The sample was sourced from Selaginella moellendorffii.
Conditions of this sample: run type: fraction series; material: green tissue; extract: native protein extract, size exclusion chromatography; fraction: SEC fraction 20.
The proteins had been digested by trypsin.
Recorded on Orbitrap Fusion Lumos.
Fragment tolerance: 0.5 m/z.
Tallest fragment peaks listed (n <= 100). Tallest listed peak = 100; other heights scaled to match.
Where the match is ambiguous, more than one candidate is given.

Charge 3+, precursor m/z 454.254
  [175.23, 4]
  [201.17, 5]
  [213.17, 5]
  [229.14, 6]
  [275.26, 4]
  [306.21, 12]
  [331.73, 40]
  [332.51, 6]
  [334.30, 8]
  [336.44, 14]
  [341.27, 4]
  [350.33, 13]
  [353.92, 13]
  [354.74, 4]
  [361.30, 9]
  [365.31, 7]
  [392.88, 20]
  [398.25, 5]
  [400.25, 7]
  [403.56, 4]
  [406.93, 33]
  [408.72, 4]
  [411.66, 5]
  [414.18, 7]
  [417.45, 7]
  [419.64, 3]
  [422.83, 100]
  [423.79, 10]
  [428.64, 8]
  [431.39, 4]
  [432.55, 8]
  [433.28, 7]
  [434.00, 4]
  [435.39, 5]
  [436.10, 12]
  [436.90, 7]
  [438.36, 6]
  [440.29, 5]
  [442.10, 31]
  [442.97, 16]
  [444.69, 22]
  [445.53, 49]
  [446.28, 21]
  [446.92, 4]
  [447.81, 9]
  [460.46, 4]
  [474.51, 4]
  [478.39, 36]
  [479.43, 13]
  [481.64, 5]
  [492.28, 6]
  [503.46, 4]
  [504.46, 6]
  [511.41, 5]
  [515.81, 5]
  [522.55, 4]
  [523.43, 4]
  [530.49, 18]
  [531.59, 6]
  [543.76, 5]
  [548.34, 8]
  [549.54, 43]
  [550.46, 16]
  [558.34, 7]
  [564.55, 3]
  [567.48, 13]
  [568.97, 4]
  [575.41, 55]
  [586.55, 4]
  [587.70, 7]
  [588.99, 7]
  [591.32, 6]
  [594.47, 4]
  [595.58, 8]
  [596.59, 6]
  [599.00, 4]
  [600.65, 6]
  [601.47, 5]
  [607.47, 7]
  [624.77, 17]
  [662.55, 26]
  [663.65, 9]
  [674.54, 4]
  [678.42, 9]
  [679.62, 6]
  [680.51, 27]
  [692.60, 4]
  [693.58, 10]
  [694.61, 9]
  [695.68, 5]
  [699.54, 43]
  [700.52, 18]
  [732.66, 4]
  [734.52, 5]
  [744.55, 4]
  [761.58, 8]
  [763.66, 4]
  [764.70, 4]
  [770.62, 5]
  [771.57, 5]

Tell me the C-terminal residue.
Residue: lysine (K).

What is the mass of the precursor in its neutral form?
The m/z less the proton mass (1.00728), all multiplied by 3, is 1359.740 Da.

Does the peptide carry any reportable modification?
Yes, it is modified: dioxidation on W11.

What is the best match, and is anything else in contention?
IGKDEGVLALW(diox)K (highly likely)

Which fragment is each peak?
350.33 = b7^2, 365.31 = y2, 406.93 = b8^2, 442.10 = b9^2, 478.39 = y3, 479.43 = y3+i, 549.54 = y4, 550.46 = y4+i, 624.77 = y11^2, 662.55 = y5, 663.65 = y5+i, 699.54 = b7, 700.52 = b7+i, 761.58 = y6